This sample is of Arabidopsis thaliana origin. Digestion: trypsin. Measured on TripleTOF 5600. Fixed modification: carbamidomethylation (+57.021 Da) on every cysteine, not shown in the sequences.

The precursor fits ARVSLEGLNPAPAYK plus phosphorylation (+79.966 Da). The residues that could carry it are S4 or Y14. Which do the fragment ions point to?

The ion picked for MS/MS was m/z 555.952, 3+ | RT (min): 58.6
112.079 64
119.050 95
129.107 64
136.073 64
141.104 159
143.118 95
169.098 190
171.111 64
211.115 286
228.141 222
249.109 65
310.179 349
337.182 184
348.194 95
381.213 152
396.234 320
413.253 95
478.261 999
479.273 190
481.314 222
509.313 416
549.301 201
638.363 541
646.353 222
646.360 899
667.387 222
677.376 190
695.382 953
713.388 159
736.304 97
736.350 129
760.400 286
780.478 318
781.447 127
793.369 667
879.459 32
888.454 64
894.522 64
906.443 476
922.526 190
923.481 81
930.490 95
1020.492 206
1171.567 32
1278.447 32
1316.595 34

The modification is located at S4, i.e. ARVS[+79.9663]LEGLNPAPAYK. Checked against y4 at 478.261, b7 at 793.369 and b8 at 906.443: S4 fits, no fit for Y14.

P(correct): 99%
Fragment ions: 310.179 [y2]; 381.213 [y3]; 478.261 [y4]; 549.301 [y5]; 646.353 [y6]; 760.400 [y7]; 930.490 [y9]; 228.141 [b2]; 736.350 [b6]; 793.369 [b7]; 906.443 [b8]; 1020.492 [b9]; 211.115 [b2-17]; 396.234 [b4-98]; 509.313 [b5-98]; 638.363 [b6-98]; 695.382 [b7-98]; 348.194 [b7-98^2]; 922.526 [b9-98]; 1171.567 [b11-17]; 169.098 [int PA]; 136.073 [imm Y]